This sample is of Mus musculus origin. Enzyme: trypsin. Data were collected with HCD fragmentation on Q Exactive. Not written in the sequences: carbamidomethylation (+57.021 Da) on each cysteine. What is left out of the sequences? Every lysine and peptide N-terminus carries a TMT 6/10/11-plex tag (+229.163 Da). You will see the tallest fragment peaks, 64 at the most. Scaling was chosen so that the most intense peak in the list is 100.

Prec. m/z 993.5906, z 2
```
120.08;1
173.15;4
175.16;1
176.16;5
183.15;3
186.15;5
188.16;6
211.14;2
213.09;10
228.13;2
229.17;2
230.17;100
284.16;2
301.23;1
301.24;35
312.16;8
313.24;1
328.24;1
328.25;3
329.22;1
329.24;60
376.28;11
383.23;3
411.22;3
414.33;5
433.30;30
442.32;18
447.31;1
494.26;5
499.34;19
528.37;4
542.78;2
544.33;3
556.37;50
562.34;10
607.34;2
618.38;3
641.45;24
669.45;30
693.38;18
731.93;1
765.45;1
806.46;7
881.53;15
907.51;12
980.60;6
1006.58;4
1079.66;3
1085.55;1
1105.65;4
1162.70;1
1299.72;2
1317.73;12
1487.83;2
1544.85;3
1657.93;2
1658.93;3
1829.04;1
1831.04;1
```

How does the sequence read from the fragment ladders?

The precursor ion at m/z 993.5906 carries charge 2+, so its neutral mass is 1985.167 Da.

y series, read from the C-terminus, starting from water plus a proton (19.018):
y1 376.28: +357.26 = K(+229.16)
y2 433.30: +57.02 = G
y3 562.34: +129.04 = E
y4 693.38: +131.04 = M
y5 806.46: +113.08 = L/I
y6 907.51: +101.05 = T
y7 1006.58: +99.07 = V
y8 1105.65: +99.07 = V
y10 1317.73: +212.08 = a gap that could be D + P
y12 1487.83: +170.10 = a gap that could be A + V, or G + L/I
y13 1544.85: +57.02 = G
y14 1657.93: +113.08 = L/I
Subtracting the last y ion from MH+: 328.24 = V with the terminal +229.16

Series: b; read from: N-terminus; start: a proton (1.007):
b1 329.24: +328.23 = V with the terminal +229.16
b2 442.32: +113.08 = L/I
b3 499.34: +57.02 = G
b4 556.37: +57.03 = G
b5 669.45: +113.08 = L/I
b7 881.53: +212.08 = a gap that could be D + P
b8 980.60: +99.07 = V
b9 1079.66: +99.06 = V

These singly charged ions give only part of the sequence: VLGGL[gap 212.08]VVTLMEGK. Read L as L or I.

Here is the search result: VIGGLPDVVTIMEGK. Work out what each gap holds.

PD weighs 212.080, for the gap of 212.08.
Whole peptide: calculated 1985.164 Da, measured 1985.167.

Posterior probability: 0.99
Identified fragments: internal LP-CO = 183.15, internal LP = 211.14, internal PD = 213.09, internal IGG = 228.13, intact tag = 230.17, a1 = 301.24, internal PDV = 312.16, b1 = 329.24, y1 = 376.28, internal PDVV = 411.22, a2 = 414.33, y2 = 433.30, b2 = 442.32, b3 = 499.34, a4 = 528.37, y3-H2O = 544.33, b4 = 556.37, y3 = 562.34, a5 = 641.45, b5 = 669.45, y4 = 693.38, y5 = 806.46, b7 = 881.53, y6 = 907.51, b8 = 980.60, y7 = 1006.58, b9 = 1079.66, y8 = 1105.65, b10-H2O = 1162.70, y10-H2O = 1299.72, y10 = 1317.73, y12 = 1487.83, y13 = 1544.85, y14 = 1657.93, y14 13C = 1658.93